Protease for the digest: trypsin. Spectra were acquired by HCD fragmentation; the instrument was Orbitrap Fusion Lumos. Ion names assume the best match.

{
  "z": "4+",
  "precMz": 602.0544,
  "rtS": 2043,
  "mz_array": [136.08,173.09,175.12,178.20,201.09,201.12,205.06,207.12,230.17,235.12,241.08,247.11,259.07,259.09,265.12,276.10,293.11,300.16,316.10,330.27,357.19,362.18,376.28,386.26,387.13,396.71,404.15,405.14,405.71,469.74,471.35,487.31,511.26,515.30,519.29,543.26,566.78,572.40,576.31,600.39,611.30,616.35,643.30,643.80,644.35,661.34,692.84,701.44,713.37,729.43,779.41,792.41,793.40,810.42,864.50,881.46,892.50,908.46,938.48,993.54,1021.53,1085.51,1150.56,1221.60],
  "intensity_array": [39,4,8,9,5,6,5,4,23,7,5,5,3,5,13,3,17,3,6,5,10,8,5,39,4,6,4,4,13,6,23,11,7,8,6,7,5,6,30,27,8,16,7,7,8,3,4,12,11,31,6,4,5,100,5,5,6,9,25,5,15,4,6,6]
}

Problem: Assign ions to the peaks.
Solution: y1 = 175.12, y5 = 519.29, y6 = 576.31, y7 = 713.37, y7++ = 357.19, y8 = 810.42, y8++ = 405.71, y9 = 881.46, y10 = 938.48, y10++ = 469.74, y11 = 1085.51, y11++ = 543.26, y13++ = 643.30, y14++ = 692.84, b2 = 471.35, b3 = 600.39, b4 = 729.43, b5 = 892.50, y8-H2O = 792.41, y8-NH3 = 793.40, y8-H2O++ = 396.71, y11-CH4SO++ = 511.26, y12-CH4SO = 1150.56, y13-CH4SO = 1221.60, y13-CH4SO++ = 611.30, a3 = 572.40, a4 = 701.44, a5 = 864.50, internal-AE-CO = 173.09, internal-AE = 201.09, internal-M(ox)G = 205.06, internal-PH-CO = 207.12, internal-PH = 235.12, internal-EE-H2O = 241.08, internal-EE = 259.09, internal-EY-CO = 265.12, internal-M(ox)GA = 276.10, internal-EY = 293.11, internal-EVA = 300.16, internal-AEM(ox)G = 405.14, internal-K(tmt)E = 487.31, internal-K(tmt)EE = 616.35, internal-K(tmt)EEY = 779.41, Y immonium = 136.08, cleaved tag = 230.17, y13++ 13C = 643.80

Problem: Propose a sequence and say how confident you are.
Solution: IK(tmt)EEYEVAEM(ox)GAPHGSASVR (99%)

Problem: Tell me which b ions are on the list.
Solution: b2, b3, b4 and b5.

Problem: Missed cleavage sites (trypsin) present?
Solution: 1 left uncut: after K2.